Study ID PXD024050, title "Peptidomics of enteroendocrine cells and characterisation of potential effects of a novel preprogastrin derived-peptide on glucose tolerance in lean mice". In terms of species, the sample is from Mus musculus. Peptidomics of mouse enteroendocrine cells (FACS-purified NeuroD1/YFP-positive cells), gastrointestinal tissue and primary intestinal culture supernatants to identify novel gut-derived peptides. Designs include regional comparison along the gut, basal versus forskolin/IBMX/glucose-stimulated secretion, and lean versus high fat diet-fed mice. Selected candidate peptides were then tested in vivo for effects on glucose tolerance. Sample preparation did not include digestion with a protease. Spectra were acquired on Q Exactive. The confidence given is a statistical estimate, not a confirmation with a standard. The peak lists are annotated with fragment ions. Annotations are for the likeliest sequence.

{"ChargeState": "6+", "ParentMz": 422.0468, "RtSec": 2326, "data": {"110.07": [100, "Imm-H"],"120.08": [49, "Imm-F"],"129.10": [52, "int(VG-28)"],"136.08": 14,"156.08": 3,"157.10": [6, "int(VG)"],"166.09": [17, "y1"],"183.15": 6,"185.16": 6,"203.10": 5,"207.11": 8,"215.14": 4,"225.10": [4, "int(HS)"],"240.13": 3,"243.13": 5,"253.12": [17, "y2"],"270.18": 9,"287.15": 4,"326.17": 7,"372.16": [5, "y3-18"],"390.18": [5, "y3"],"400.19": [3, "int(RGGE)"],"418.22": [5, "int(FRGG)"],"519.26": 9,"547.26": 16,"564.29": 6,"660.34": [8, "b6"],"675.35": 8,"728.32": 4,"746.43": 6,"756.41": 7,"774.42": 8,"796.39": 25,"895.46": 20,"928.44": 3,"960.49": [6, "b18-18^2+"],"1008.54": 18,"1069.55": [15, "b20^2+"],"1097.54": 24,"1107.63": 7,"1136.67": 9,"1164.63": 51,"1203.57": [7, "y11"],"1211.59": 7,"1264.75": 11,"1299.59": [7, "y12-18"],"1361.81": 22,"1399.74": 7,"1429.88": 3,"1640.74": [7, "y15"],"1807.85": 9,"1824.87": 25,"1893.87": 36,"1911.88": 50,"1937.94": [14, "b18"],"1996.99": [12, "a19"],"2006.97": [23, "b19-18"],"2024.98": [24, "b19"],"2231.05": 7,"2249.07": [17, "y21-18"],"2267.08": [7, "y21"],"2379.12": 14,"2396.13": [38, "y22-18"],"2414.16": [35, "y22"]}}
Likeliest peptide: LFRGGEKVGEHNGGRDLDSLHSF
Confidence: confident, 99%
Modifications: none; Formula: C109H167N35O35; Error: +0.3 ppm; Share of listed intensity explained: 50%; Cleavages seen: 10 of 22; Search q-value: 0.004; Protein: Thioredoxin domain-containing protein 5 (Txndc5, Q91W90); Residues: 386-408; Residues the ladder does not order: R3-E6, K7-V8, G9-N12, G13-D18